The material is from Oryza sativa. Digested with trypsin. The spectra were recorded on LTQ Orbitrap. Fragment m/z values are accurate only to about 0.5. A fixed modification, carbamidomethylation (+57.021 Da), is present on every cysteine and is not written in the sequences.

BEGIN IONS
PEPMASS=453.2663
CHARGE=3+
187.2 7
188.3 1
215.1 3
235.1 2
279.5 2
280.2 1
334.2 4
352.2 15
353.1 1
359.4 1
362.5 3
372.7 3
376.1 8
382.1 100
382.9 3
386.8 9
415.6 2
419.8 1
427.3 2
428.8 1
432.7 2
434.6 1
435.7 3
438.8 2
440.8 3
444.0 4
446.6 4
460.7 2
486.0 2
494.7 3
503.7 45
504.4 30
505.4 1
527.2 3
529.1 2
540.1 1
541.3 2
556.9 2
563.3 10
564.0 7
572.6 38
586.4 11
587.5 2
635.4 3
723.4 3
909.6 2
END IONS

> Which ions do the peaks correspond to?
586.4 → y(6)
723.4 → y(7) +H
362.5 → y(7)++
909.6 → y(9) +SV
503.7 → y(10)++ +P
572.6 → y(11)++ +H
382.1 → y(11)+++
215.1 → b(2) +TL
352.2 → b(3) +H
635.4 → b(6) +PSV
386.8 → b(7)++ +H
444.0 → b(9)++ +GG
563.3 → y(11)-H2O++
334.2 → b(3)-H2O
187.2 → a(2)
353.1 → b(3) 13C
587.5 → y(6) 13C

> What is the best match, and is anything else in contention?
1) TLHPSVHGGILAR (confidence 0.99)

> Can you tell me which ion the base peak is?
m/z 382.1 is assigned as y(11)+++, that is, the last 11 residues (HPSVHGGILAR), charge 3+.

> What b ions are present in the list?
b2, b3, b6, b7 and b9.

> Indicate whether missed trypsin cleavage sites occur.
Zero missed sites.

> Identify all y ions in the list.
y6, y7, y9, y10 and y11.